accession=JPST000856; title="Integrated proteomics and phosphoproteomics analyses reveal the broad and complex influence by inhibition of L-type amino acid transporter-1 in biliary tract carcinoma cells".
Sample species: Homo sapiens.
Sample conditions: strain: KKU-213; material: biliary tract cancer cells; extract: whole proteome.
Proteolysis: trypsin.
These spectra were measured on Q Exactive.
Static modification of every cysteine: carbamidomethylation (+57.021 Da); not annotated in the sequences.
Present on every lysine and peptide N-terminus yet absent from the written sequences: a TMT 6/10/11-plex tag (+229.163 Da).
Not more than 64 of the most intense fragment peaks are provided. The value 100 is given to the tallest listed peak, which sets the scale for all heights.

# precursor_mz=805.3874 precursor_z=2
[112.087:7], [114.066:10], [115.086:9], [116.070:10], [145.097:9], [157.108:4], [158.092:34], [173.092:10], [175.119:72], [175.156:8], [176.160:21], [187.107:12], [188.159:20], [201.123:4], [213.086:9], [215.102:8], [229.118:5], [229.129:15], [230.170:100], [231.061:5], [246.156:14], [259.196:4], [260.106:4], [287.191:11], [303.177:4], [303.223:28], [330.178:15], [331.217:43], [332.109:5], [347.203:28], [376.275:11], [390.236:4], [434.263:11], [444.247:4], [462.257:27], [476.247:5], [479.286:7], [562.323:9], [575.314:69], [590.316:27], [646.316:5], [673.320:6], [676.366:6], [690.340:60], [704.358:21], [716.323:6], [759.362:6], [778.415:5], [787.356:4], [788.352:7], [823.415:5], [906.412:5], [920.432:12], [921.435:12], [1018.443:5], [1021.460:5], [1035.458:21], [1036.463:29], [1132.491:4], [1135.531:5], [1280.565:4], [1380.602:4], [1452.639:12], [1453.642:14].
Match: TMQNTN(+0.98)DVETAR
ID confidence: 0.98
Modifications: deamidation on N6
Monoisotopic mass: 1608.7616 Da
Error: -0.9 ppm
Bonds covered: 10 of 11
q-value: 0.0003
Taxon: Homo sapiens
Precursor neutral mass: 1608.760 Da
Order not fixed by the main ion series: T5-N6
Peak identities:
[112.087:7] "Imm-R-NH3", [114.066:10] "unassigned", [115.086:9] "unassigned", [116.070:10] "unassigned", [145.097:9] "int TA-CO", [157.108:4] "y1-H2O", [158.092:34] "y1-NH3", [173.092:10] "int TA", [175.119:72] "y1", [175.156:8] "unassigned", [176.160:21] "unassigned", [187.107:12] "int DV-CO", [188.159:20] "unassigned", [201.123:4] "int VE-CO", [213.086:9] "unassigned", [215.102:8] "int DV", [229.118:5] "int VE", [229.129:15] "y2-NH3", [230.170:100] "whole tag", [231.061:5] "int N(+0.98)D", [246.156:14] "y2", [259.196:4] "unassigned", [260.106:4] "int MQ", [287.191:11] "unassigned", [303.177:4] "unassigned", [303.223:28] "a1", [330.178:15] "y3-NH3", [331.217:43] "b1", [332.109:5] "int TN(+0.98)D", [347.203:28] "y3", [376.275:11] "unassigned", [390.236:4] "unassigned", [434.263:11] "a2", [444.247:4] "b2-H2O", [462.257:27] "b2", [476.247:5] "y4", [479.286:7] "unassigned", [562.323:9] "a3", [575.314:69] "y5", [590.316:27] "b3", [646.316:5] "unassigned", [673.320:6] "y6-NH3", [676.366:6] "a4", [690.340:60] "y6", [704.358:21] "b4", [716.323:6] "unassigned", [759.362:6] "unassigned", [778.415:5] "unassigned", [787.356:4] "y7-H2O", [788.352:7] "unassigned", [823.415:5] "unassigned", [906.412:5] "y8", [920.432:12] "b6", [921.435:12] "b6 isotope", [1018.443:5] "unassigned", [1021.460:5] "unassigned", [1035.458:21] "b7", [1036.463:29] "unassigned", [1132.491:4] "unassigned", [1135.531:5] "unassigned", [1280.565:4] "unassigned", [1380.602:4] "unassigned", [1452.639:12] "unassigned", [1453.642:14] "unassigned".